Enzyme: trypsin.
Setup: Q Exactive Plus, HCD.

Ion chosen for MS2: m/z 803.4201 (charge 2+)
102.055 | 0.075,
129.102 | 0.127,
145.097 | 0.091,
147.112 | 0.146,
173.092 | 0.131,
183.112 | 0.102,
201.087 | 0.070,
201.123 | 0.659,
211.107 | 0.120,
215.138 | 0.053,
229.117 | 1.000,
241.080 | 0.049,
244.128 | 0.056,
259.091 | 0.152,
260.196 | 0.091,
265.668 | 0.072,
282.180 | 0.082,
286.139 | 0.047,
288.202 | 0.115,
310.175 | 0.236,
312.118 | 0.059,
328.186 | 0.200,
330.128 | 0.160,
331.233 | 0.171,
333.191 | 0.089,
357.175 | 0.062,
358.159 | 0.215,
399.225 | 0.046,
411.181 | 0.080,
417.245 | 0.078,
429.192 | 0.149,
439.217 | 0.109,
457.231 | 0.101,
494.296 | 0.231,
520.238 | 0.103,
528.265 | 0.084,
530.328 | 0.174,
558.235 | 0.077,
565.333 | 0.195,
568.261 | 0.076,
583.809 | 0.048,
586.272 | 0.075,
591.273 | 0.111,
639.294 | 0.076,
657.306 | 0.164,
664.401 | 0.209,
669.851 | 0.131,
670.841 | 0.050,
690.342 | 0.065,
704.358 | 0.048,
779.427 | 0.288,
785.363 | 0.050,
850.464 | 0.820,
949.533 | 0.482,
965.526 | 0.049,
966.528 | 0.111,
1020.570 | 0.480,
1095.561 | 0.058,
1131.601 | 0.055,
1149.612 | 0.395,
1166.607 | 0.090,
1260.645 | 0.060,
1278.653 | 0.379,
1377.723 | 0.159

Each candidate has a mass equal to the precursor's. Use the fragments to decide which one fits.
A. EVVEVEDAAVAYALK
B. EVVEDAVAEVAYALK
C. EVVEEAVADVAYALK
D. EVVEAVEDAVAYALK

Candidate C, EVVEEAVADVAYALK. Match counts for b and y ions: 12 for A, 12 for B, 18 for C and 14 for D.

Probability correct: 99%
Labelled peaks:
102.055	a1
129.102	y1-H2O
147.112	y1
173.092	int(EA-CO)
201.087	int(EA)
201.123	a2
211.107	b2-H2O
229.117	b2
241.080	int(EE-H2O)
259.091	int(EE)
260.196	y2
286.139	int(VAD)
310.175	b3-H2O
312.118	int(EEA-H2O)
328.186	b3
330.128	int(EEA)
331.233	y3
357.175	int(AVAD)
358.159	int(VEE)
439.217	b4-H2O
457.231	b4
494.296	y4
565.333	y5
568.261	b5-H2O
586.272	b5
639.294	b6-H2O
657.306	b6
664.401	y6
779.427	y7
850.464	y8
949.533	y9
1020.570	y10
1131.601	y11-H2O
1149.612	y11
1260.645	y12-H2O
1278.653	y12
1377.723	y13